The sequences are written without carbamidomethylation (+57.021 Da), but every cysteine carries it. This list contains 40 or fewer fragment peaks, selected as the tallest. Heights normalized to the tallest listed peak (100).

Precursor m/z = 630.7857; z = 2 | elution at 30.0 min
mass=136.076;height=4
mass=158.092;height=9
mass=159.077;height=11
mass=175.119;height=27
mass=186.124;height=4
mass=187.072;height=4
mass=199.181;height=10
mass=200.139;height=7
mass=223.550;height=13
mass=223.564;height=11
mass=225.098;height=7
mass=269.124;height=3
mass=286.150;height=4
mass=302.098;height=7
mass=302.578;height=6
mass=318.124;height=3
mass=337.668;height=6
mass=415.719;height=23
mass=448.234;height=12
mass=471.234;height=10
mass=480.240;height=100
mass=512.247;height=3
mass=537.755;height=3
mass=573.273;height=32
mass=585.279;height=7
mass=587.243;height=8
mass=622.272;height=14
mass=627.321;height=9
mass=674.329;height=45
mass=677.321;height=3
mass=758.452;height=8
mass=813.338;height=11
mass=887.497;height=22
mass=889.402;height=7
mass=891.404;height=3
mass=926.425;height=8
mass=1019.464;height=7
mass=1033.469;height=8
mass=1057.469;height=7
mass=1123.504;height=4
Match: DADERPELCR
Assignment confidence: 0.99
Modifications: only the fixed ones
Chemical formula: C49H81N17O20S
Calculated monoisotopic mass: 1259.5564 Da
Precursor error: +0.3 ppm
Explained intensity: 71%
Organism: Cajanus cajan
Observed mass: 1259.557 Da
Matched peaks:
y1 175.119
y3 448.234
y5 674.329
y5^2+ 337.668
y6^2+ 415.719
y7^2+ 480.240
y8^2+ 537.755
y9^2+ 573.273
b2 187.072
b3 302.098
b5 587.243
b7 813.338
b8 926.425
y1-17 158.092
y2-17 318.124
y7-18^2+ 471.234
y8-17 1057.469
a2 159.077
parent-17^2+ 622.272
int(ER) 286.150
int(ERPE) 512.247

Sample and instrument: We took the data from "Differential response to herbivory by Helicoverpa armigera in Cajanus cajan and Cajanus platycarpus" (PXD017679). Sample origin: Cajanus cajan. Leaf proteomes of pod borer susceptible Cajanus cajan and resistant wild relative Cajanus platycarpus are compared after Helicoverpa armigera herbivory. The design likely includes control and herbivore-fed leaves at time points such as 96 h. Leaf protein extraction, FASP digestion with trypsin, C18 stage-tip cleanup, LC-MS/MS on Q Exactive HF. The protein sample was treated with trypsin for digestion. Recorded on Q Exactive HF.